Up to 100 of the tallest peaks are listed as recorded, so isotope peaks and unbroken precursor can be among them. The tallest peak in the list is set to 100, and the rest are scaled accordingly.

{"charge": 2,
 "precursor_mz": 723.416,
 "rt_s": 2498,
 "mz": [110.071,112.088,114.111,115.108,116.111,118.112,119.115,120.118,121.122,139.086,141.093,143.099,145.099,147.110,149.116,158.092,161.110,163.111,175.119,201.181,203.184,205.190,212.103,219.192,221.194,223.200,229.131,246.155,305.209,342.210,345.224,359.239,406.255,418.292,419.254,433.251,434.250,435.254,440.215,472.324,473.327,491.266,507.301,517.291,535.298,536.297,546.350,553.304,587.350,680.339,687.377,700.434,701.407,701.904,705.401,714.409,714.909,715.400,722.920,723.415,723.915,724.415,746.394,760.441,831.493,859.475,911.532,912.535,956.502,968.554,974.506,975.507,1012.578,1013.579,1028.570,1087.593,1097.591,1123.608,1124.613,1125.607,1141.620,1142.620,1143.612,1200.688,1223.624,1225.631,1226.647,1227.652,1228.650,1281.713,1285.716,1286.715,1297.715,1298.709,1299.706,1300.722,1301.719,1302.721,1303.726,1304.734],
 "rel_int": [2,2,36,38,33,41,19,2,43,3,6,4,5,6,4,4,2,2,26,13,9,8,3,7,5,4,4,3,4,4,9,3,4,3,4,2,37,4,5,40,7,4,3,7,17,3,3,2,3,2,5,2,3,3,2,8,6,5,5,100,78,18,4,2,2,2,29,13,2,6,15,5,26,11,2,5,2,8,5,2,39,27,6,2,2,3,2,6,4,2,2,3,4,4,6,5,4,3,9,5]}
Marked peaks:
* 175.12 = y1 +R
* 246.16 = y2 +A
* 359.24 = y3 +L
* 472.32 = y4 +L
* 587.35 = y5 +D
* 700.43 = y6 +I
* 911.53 = y8 +PN
* 1012.58 = y9 +T
* 434.25 = b1 +(itraq8)-E
* 535.30 = b2 +T
* 746.39 = b4 +PN
* 859.48 = b5 +I
* 974.51 = b6 +D
* 1087.59 = b7 +L
* 1200.69 = b8 +L
* 158.09 = y1-NH3
* 229.13 = y2-NH3
* 342.21 = y3-NH3
* 517.29 = b2-H2O
* 956.50 = b6-H2O
* 406.26 = a1
* 507.30 = a2
* 714.41 = prec-H2O++
* 723.42 = prec++
* 212.10 = internal-PN
* 440.22 = internal-PNID
* 112.09 = Imm-R-NH3
* 114.11 = reporter
* 115.11 = reporter
* 116.11 = reporter
* 118.11 = reporter
* 119.12 = reporter
* 120.12 = reporter
* 121.12 = reporter
* 435.25 = b1 isotope
* 473.33 = y4 isotope
* 536.30 = b2 isotope
* 714.91 = prec-H2O++ isotope
* 723.92 = prec++ isotope
* 724.42 = prec++ 2nd isotope
* 912.54 = y8 isotope
* 975.51 = b6 isotope
* 1013.58 = y9 isotope
Sequence: (itraq8)-ETPNIDLLAR
P(correct): 0.99
Alternative assignments: n/a
Mods: an iTRAQ 8-plex tag on the N-terminus; Chemical formula: C56[13C]7H108N17[15N]O20; Monoisotopic mass: 1444.8192 Da; Share of listed intensity explained: 70%; Precursor neutral mass: 1444.817 Da

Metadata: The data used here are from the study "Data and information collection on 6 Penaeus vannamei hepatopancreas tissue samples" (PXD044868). The sample is from Penaeus vannamei. The sample: material: hepatopancreas; treatment: white spot syndrome virus infection; time: 12 h post infection. Proteins were proteolysed with trypsin. The instrument was Q Exactive HF.